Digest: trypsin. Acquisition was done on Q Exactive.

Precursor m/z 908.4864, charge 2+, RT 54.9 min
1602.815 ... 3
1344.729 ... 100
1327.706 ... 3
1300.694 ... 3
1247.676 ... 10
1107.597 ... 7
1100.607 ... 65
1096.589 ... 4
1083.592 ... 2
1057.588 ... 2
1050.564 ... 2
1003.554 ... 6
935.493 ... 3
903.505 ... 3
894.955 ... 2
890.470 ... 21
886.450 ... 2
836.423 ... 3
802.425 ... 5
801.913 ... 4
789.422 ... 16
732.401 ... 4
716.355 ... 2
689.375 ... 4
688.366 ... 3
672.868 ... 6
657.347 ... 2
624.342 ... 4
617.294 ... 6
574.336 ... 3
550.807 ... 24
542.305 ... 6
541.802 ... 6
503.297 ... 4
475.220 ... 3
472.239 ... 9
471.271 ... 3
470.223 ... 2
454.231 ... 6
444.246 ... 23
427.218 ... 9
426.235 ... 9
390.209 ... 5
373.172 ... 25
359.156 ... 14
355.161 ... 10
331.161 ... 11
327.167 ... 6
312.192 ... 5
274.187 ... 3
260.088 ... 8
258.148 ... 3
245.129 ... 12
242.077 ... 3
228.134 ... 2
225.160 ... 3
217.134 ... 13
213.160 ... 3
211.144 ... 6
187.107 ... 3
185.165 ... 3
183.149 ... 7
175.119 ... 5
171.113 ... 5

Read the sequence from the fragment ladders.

The precursor ion (m/z 908.4864, charge 2+) has a neutral mass of 1814.958 Da.

With water plus a proton (19.018) as the starting point, the y ladder from the C-terminus reads:
y1 175.119: +156.101 = R
y 390.209: +215.090 = perhaps N + T, or Q + S (order unknown)
y 503.297: +113.088 = L/I
y 574.336: +71.039 = A
y 732.401: +158.065 = perhaps A + S, or G + T (order unknown)
y 789.422: +57.021 = G
y 890.470: +101.048 = T
y 1003.554: +113.084 = L/I
y 1100.607: +97.053 = P
y 1247.676: +147.069 = F
y 1344.729: +97.053 = P
End of the y ladder to MH+: 471.24 = an unread stretch

Starting from a proton (1.007), the b series reads from the N-terminus:
b2 171.113: +170.106 = perhaps A + V, or G + L/I (order unknown)
b3 258.148: +87.035 = S
b4 373.172: +115.024 = D
b5 472.239: +99.067 = V

These singly charged ions give only part of the sequence: [170.106]SDVPFPLTG[158.065]AL[215.090]R. Mass does not tell L from I, so L stands for either.

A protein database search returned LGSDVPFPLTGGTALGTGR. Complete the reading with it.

170.106: LG, 170.106 by calculation
158.065: GT, 158.069 by calculation
215.090: GTG, 215.091 by calculation
Total: 1814.953 Da calculated, 1814.958 Da from the precursor.

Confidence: 99%
Peak identities:
m/z 171.113: b2
m/z 175.119: y1
m/z 183.149: int PL-CO
m/z 211.144: int PL
m/z 217.134: int PF-CO
m/z 242.077: int GSD-H2O
m/z 245.129: int PF
m/z 258.148: b3
m/z 260.088: int GSD
m/z 312.192: int PLT
m/z 355.161: b4-H2O
m/z 359.156: int GSDV
m/z 373.172: b4
m/z 390.209: y4
m/z 426.235: int PLTGG
m/z 444.246: a5
m/z 454.231: b5-H2O
m/z 472.239: b5
m/z 503.297: y5
m/z 541.802: y12-H2O^2
m/z 542.305: y12-H2O^2+i
m/z 550.807: y12^2
m/z 574.336: y6
m/z 624.342: y13^2
m/z 672.868: y14^2
m/z 732.401: y8
m/z 789.422: y9
m/z 890.470: y10
m/z 1003.554: y11
m/z 1100.607: y12
m/z 1247.676: y13
m/z 1327.706: y14-NH3
m/z 1344.729: y14